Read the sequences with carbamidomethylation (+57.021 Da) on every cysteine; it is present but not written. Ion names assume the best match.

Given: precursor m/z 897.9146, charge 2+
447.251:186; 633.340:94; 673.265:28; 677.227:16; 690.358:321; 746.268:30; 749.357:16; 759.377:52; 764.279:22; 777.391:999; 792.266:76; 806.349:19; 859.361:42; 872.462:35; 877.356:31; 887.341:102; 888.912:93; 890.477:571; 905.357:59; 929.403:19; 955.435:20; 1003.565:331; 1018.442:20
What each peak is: nothing assigned
Interpretation: no peptide assigned
Observed mass: 1793.815 Da

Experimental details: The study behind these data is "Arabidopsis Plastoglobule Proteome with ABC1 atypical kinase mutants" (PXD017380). organism=Arabidopsis thaliana. The sample: strain: Col-0; time: 2.5 weeks growth; medium: soil, 16 hour photoperiod. Peptides were produced with trypsin as the protease. Mass spectrometer: Q Exactive.